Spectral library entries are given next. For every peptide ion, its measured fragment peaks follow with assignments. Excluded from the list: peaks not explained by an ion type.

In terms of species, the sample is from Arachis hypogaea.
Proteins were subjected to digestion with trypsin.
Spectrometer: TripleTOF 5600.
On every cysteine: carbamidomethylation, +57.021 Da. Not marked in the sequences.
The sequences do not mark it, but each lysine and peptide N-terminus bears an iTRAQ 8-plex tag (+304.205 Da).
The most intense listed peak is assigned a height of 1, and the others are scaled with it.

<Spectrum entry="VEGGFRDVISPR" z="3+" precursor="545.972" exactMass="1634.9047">
<mz_array>158.093 175.120 255.144 359.204 404.281 533.315 571.356 590.340 647.373 686.376 1065.559 1103.588 1635.898</mz_array>
<intensity_array>0.14 0.39 0.18 0.18 0.17 0.11 0.29 0.10 0.11 0.16 0.10 0.13 1.00</intensity_array>
<annotation>"y1-NH3" "y1" "y2-NH3" "y3" "b1" "b2" "y5" "b3" "b4" "y6" "b7" "y10" "parent"</annotation>
</Spectrum>
How sure: firm, 99%

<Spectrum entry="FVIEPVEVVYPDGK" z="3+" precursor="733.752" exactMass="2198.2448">
<mz_array>136.076 305.211 451.315 452.275 508.340 523.349 533.339 551.342 623.366 636.430 664.426 720.412 765.472 793.471 883.477 890.526 982.566 989.599 1118.655</mz_array>
<intensity_array>0.27 0.09 0.21 0.33 0.29 0.05 0.04 0.34 0.12 0.04 0.26 0.57 0.06 1.00 0.08 0.05 0.05 0.15 0.14</intensity_array>
<annotation>"immonium Y" "tag ion" "y1" "b1" "y2" "a2" "b2-H2O" "b2" "y3" "a3" "b3" "y4" "a4" "b4" "y5" "b5" "y6" "b6" "b7"</annotation>
</Spectrum>
How sure: firm, 99%

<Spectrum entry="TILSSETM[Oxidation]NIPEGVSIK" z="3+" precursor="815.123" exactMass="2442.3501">
<mz_array>199.108 227.102 262.086 305.211 363.131 406.257 451.314 501.328 519.339 564.395 604.440 632.428 651.430 701.439 719.450 788.484 806.487 807.515 917.535 935.538 1015.597 1018.564 1033.601 1036.584 1165.616 1233.659 1279.647 1297.651</mz_array>
<intensity_array>0.18 0.24 0.11 0.11 0.11 0.32 0.66 0.14 0.56 0.10 0.06 0.77 0.35 0.10 0.31 0.07 0.20 0.20 0.10 0.31 0.07 0.25 1.00 0.21 0.15 0.08 0.08 0.18</intensity_array>
<annotation>"internal-PE-CO" "internal-PE" "internal-M[Oxidation]N" "tag ion" "internal-TM[Oxidation]N" "b1" "y1" "b2-H2O" "b2" "y2" "a3" "b3" "y3" "b4-H2O" "b4" "b5-H2O" "b5" "y5" "b6-H2O" "b6" "y7-H2O" "b7-H2O" "y7" "b7" "b8-H2O" "b9-CH4SO" "b9-H2O" "b9"</annotation>
</Spectrum>
How sure: firm, 99%

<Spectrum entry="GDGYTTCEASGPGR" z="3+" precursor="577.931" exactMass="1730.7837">
<mz_array>133.043 136.075 155.082 158.093 175.117 262.084 290.081 305.209 312.167 329.197 362.228 369.187 386.217 473.246 477.252 526.281 534.273 544.284 655.312 669.343 673.323 697.354 780.380 798.388 833.343 881.436 899.437 934.402</mz_array>
<intensity_array>0.19 0.76 0.19 0.14 0.24 0.14 0.15 0.08 0.32 0.19 0.17 0.24 0.51 0.82 0.67 0.08 0.98 1.00 0.22 0.54 0.73 0.29 0.23 0.19 0.53 0.09 0.09 0.15</intensity_array>
<annotation>"immonium C(cam)" "immonium Y" "internal-GP" "y1-NH3" "y1" "internal-TC" "internal-CE" "tag ion" "y3-NH3" "y3" "b1" "y4-NH3" "y4" "y5" "b2" "y6-H2O" "b3" "y6" "y7-H2O" "a4" "y7" "b4" "b5-H2O" "b5" "y8" "b6-H2O" "b6" "y9"</annotation>
</Spectrum>
How sure: firm, 99%

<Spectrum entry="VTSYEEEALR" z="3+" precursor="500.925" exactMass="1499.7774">
<mz_array>136.076 175.121 359.242 404.277 488.283 617.327 737.410 746.380 996.450</mz_array>
<intensity_array>1.00 0.43 0.39 0.31 0.31 0.57 0.12 0.19 0.12</intensity_array>
<annotation>"immonium Y" "y1" "y3" "b1" "y4" "y5" "b4-H2O" "y6" "y8"</annotation>
</Spectrum>
How sure: firm, 99%